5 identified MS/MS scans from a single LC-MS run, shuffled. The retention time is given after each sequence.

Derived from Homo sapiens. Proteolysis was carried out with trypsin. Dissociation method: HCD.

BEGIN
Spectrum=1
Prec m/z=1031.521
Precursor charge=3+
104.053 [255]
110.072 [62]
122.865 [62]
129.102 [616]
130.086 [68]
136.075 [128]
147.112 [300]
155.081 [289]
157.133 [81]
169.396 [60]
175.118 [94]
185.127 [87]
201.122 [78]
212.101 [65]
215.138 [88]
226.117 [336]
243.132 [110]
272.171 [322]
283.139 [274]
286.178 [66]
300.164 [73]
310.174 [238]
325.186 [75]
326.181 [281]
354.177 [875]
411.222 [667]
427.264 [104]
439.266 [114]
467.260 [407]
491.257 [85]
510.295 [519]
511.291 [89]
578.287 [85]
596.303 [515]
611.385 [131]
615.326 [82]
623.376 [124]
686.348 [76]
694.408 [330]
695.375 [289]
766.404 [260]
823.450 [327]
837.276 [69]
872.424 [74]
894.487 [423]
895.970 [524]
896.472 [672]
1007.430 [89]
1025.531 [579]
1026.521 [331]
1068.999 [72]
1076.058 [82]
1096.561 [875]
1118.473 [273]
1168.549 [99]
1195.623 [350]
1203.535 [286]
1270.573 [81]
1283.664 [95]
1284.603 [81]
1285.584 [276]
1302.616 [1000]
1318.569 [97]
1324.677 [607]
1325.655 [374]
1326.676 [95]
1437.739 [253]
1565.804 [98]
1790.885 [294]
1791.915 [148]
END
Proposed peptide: AIKNAIEDGC[+57.0215]MVPGAGAIEVAMAEALVTYK
Confidence: 99%
Explained peaks:
M immonium 104.053
y1-H2O 129.102
y1-NH3 130.086
Y immonium 136.075
y1 147.112
internal-PG 155.081
a2 157.133
b2 185.127
internal-VT 201.122
internal-IE-CO 215.138
internal-PGA 226.117
internal-IE 243.132
internal-PGAG 283.139
y2 310.174
internal-VPGA 325.186
internal-PGAGA 354.177
y3 411.222
b4 427.264
internal-PGAGAI 467.260
y4 510.295
b6 611.385
y5 623.376
y6 694.408
y7 823.450
y8 894.487
y18²⁺ 895.970
y18²⁺+i 896.472
y9 1025.531
y10 1096.561
y23-NH3²⁺ 1168.549
y11 1195.623
b11 1203.535
b12-H2O 1284.603
b12-NH3 1285.584
b12 1302.616
y12 1324.677
y13 1437.739
y15 1565.804
Elution time: 78.8 minutes

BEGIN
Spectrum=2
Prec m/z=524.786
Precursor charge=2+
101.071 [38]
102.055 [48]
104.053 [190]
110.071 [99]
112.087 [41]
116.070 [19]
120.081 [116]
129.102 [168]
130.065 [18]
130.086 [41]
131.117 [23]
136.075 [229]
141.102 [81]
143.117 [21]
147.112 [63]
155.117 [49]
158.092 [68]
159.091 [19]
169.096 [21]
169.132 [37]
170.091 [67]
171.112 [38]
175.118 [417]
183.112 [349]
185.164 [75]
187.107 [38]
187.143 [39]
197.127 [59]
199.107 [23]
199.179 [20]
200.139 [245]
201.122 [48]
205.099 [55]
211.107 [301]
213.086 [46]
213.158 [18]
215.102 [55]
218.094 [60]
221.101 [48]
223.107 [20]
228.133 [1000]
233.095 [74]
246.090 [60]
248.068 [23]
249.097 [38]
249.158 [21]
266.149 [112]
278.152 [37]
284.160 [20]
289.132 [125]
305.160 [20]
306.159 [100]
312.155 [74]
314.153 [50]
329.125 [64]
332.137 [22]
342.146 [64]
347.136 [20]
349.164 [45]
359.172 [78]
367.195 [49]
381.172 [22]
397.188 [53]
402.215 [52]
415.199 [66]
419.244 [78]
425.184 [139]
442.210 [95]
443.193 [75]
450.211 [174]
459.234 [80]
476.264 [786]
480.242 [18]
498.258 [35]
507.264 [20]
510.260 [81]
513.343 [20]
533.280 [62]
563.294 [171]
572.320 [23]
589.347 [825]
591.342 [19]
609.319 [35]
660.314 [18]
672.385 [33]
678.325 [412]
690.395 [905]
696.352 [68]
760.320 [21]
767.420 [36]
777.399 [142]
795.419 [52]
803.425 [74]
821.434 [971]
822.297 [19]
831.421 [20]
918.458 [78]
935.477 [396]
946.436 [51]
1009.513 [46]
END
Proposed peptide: LNMTLGLMR
Confidence: 99%
Explained peaks:
M immonium 104.053
R-NH3 immonium 112.087
internal-LG-CO 143.117
y1-NH3 158.092
internal-LG 171.112
y1 175.118
a2 200.139
internal-MT-CO 205.099
b2-NH3 211.107
internal-NM-CO 218.094
b2 228.133
internal-MT 233.095
internal-NM 246.090
y2-NH3 289.132
y2 306.159
internal-NMT-H2O 329.125
b3-NH3 342.146
internal-NMT 347.136
b3 359.172
y3-NH3 402.215
y3 419.244
b4-H2O 442.210
b4-NH3 443.193
y4-NH3 459.234
y4 476.264
y5-NH3 572.320
y5 589.347
y6-H2O 672.385
y6 690.395
y7-H2O 803.425
y7 821.434
y8-NH3 918.458
y8 935.477
Elution time: 61.2 minutes

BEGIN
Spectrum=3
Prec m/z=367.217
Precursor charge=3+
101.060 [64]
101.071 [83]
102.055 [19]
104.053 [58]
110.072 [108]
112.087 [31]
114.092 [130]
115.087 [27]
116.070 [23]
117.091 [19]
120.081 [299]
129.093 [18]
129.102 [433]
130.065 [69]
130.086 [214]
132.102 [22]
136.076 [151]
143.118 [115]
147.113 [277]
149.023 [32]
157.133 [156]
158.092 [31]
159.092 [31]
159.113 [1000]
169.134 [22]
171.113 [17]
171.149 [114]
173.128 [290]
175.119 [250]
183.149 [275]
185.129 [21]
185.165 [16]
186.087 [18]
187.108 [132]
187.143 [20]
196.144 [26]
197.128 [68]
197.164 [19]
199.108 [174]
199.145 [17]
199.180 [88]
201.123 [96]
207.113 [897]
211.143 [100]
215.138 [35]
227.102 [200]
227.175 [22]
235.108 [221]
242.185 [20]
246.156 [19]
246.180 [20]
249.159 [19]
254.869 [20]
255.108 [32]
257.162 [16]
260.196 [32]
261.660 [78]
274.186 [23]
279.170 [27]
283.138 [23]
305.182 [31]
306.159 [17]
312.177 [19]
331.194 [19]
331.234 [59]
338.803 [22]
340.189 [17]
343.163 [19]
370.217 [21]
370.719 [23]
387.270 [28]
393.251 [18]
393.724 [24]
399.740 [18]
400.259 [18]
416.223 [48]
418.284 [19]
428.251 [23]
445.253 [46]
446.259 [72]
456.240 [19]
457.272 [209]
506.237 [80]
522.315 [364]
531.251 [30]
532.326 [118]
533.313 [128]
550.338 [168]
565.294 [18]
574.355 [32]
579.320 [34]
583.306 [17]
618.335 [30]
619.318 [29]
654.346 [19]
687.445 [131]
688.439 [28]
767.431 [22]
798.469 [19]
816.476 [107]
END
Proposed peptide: SVPELKDALK
Confidence: 99%
Explained peaks:
E immonium 102.055
y1-H2O 129.102
y1-NH3 130.086
y1 147.113
a2 159.113
b2 187.108
y2-H2O 242.185
y2 260.196
y5-NH3²⁺ 279.170
y8³⁺ 305.182
y3 331.234
internal-PEL 340.189
y7-H2O²⁺ 399.740
y4-H2O 428.251
y4 446.259
y8²⁺ 457.272
y5 574.355
internal-PELKD 583.306
internal-PELKDA 654.346
y6 687.445
y7-H2O 798.469
y7 816.476
Elution time: 37.1 minutes

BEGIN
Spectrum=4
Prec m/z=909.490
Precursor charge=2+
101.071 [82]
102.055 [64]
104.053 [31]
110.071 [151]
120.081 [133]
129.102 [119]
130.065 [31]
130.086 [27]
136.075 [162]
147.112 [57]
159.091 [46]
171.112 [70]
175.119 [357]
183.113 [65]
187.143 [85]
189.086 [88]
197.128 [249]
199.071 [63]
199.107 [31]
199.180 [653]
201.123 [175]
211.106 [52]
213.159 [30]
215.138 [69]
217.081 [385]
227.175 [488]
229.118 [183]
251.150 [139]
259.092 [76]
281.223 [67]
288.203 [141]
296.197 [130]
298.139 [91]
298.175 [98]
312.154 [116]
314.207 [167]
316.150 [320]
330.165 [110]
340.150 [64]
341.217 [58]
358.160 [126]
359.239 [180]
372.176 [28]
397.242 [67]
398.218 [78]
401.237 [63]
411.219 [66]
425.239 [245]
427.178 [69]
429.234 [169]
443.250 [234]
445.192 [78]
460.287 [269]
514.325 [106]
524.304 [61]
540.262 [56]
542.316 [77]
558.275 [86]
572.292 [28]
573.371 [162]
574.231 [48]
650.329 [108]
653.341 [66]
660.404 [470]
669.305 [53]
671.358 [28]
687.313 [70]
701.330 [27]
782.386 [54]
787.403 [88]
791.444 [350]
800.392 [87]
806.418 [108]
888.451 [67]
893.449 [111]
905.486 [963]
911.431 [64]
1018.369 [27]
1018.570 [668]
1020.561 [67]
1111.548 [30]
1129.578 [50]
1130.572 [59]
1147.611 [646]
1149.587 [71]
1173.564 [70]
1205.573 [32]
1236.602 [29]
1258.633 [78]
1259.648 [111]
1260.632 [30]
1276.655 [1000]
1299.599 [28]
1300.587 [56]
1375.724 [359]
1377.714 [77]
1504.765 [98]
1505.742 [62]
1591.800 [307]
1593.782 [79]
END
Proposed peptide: LLSEVEELNMSLTALR
Confidence: 99%
Explained peaks:
E immonium 102.055
M immonium 104.053
y1 175.119
internal-LS-H2O 183.113
internal-LT-CO 187.143
internal-SE-CO 189.086
internal-LT-H2O 197.128
internal-SE-H2O 199.071
a2 199.180
internal-LS 201.123
internal-EV-H2O 211.106
internal-LT 215.138
internal-SE 217.081
b2 227.175
internal-EV 229.118
internal-EE 259.092
y2 288.203
b3-H2O 296.197
internal-SEV-H2O 298.139
internal-LSE-H2O 312.154
b3 314.207
internal-SEV 316.150
internal-LSE 330.165
internal-EVE-H2O 340.150
internal-EVE 358.160
y3 359.239
internal-EEL 372.176
b4-H2O 425.239
internal-LSEV 429.234
b4 443.250
internal-SEVE 445.192
y4 460.287
a5 514.325
b5-H2O 524.304
b5 542.316
y5 573.371
y6 660.404
b6 671.358
b7-H2O 782.386
y14-H2O²⁺ 787.403
y7 791.444
y8-NH3 888.451
y8 905.486
y9 1018.570
y10 1147.611
y11-H2O 1258.633
y11 1276.655
y12 1375.724
y13 1504.765
y14 1591.800
Elution time: 71.4 minutes

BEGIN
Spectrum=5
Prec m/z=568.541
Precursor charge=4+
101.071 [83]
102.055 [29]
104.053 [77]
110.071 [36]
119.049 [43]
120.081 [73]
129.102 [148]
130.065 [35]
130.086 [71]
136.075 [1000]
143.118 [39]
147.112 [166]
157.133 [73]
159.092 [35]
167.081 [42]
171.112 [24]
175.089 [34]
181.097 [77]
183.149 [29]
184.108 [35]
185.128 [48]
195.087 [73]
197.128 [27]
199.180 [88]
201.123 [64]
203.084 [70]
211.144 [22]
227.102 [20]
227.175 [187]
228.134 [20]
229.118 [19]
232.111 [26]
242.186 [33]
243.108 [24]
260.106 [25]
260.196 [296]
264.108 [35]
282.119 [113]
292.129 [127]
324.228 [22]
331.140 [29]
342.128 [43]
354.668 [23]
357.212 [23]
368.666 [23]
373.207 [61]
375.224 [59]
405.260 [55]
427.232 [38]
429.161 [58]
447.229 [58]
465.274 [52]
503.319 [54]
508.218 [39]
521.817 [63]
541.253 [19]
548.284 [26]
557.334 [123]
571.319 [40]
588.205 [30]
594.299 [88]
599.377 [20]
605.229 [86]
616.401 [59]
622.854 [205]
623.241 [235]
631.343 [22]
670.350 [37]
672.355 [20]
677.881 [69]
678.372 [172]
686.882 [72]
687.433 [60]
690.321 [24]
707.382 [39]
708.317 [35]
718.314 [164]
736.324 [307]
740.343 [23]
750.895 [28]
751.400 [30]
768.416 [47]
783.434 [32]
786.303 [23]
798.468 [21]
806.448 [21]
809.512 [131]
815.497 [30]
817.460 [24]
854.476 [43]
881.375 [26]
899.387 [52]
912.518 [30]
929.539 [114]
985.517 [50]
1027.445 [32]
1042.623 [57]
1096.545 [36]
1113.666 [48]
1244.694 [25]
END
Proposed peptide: GHSPEDIYQMALNQALKDLK
Confidence: 99%
Explained peaks:
Q immonium 101.071
E immonium 102.055
M immonium 104.053
H immonium 110.071
y1-H2O 129.102
y1-NH3 130.086
Y immonium 136.075
y1 147.112
internal-AL-CO 157.133
internal-MA-CO 175.089
internal-AL 185.128
b2 195.087
internal-DI-CO 201.123
internal-MA 203.084
internal-PE 227.102
internal-LN 228.134
internal-DI 229.118
internal-QM-CO 232.111
y2-H2O 242.186
internal-NQ 243.108
internal-QM 260.106
y2 260.196
b3-H2O 264.108
b3 282.119
internal-YQ 292.129
internal-QMA 331.140
internal-PED 342.128
y3-H2O 357.212
b7²⁺ 368.666
y3 375.224
internal-ALNQ 427.232
internal-SPED 429.161
y8²⁺ 465.274
y4 503.319
b5 508.218
y9²⁺ 521.817
y10²⁺ 557.334
y5-NH3 599.377
b6-H2O 605.229
y5 616.401
y11²⁺ 622.854
b6 623.241
y12-H2O²⁺ 677.881
y12-NH3²⁺ 678.372
y12²⁺ 686.882
y6 687.433
b7-H2O 718.314
b7 736.324
y13²⁺ 768.416
y7-NH3 798.468
y7 815.497
b8-H2O 881.375
b8 899.387
y8-NH3 912.518
y8 929.539
b9 1027.445
y9 1042.623
y10 1113.666
y11 1244.694
Elution time: 70.7 minutes